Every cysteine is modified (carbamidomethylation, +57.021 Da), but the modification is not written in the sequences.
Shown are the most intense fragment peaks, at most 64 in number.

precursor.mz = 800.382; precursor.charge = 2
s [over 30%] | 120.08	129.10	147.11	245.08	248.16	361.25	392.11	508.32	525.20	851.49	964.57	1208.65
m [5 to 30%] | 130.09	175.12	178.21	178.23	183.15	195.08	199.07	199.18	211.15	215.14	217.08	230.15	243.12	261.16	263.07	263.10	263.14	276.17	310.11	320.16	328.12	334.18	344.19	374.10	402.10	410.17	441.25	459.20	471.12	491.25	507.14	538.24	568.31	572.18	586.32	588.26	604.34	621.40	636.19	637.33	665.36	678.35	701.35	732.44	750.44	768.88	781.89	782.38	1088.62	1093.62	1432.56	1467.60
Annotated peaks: 147.11 = y(1) +K, 248.16 = y(2) +T, 361.25 = y(3) +I, 508.32 = y(4) +F, 621.40 = y(5) +L, 750.44 = y(6) +E, 851.49 = y(7) +T, 964.57 = y(8) +L, 1093.62 = y(9) +E, 1208.65 = y(10) +D, 678.35 = y(11)^2 +M(ox), 245.08 = b(2) +DE, 392.11 = b(3) +M(ox), 507.14 = b(4) +D, 636.19 = b(5) +E, 129.10 = y(1)-H2O, 130.09 = y(1)-NH3, 230.15 = y(2)-H2O, 732.44 = y(6)-H2O, 328.12 = b(3)-CH4SO, 374.10 = b(3)-H2O, 572.18 = b(5)-CH4SO, 217.08 = a(2), 215.14 = internal LT, 261.16 = internal LF, 263.07 = internal M(ox)D, 344.19 = internal ELT, 491.25 = internal TELF, 120.08 = Imm-F
Matches:
#1 DEM(ox)DELTELFITK (99%)
Chemical formula: C69H110N14O27S
Theoretical neutral mass: 1598.7386 Da
Matched intensity: 72%
Bond coverage: 11 of 12
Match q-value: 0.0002
Precursor neutral mass: 1598.749 Da
Order taken from the database: D1-E2

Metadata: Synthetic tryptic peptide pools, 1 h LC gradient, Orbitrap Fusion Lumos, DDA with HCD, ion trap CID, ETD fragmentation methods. Sample conditions: run type: standard; material: synthetic tryptic peptide pool. Fragmented by HCD. Sample: chemically synthesised peptides.